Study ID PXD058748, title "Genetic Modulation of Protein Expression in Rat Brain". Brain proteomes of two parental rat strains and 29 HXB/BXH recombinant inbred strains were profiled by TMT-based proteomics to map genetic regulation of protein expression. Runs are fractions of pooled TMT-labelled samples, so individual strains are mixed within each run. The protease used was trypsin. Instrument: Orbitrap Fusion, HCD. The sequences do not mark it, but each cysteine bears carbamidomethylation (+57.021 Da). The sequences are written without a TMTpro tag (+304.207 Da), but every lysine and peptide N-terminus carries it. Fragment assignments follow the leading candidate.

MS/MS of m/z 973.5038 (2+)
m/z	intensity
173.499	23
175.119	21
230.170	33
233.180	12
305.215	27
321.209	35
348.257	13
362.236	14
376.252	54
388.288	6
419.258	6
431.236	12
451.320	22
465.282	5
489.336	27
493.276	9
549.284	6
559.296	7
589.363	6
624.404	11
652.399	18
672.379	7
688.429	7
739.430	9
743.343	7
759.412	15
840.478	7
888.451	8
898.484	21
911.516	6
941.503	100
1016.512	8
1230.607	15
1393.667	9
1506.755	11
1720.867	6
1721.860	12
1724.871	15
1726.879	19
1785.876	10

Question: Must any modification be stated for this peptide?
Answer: Yes. On the peptide: oxidation on M7.

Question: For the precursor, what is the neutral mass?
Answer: Neutral mass = 2 × (m/z − 1.00728) = 1944.993 Da.

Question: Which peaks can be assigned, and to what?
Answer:
175.119  y1
305.215  tag ion
348.257  a1
376.252  b1
431.236  y5
489.336  b2
559.296  y6
624.404  a3
652.399  b3
672.379  y7
739.430  b4
759.412  y8
840.478  b5
888.451  y9
911.516  b6
941.503  prec-CH4SO 2+
1230.607  y13-CH4SO
1393.667  y14-CH4SO
1506.755  y15-CH4SO

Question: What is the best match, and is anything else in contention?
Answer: ALYSTAM(+15.99)ESIQGGAAR - 0.99

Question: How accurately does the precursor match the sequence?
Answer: The computed m/z is 973.5023; the error is therefore +1.6 ppm.

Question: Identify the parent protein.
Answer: 1-phosphatidylinositol-4-phosphate 5-kinase (Pip5k1c, F1M8H6), residues 352 to 367.

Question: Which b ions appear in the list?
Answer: b1, b2, b3, b4, b5 and b6.

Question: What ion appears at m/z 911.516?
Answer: The peak at m/z 911.516 is the ion b6, which here means the first 6 residues (ALYSTA), charge 1+.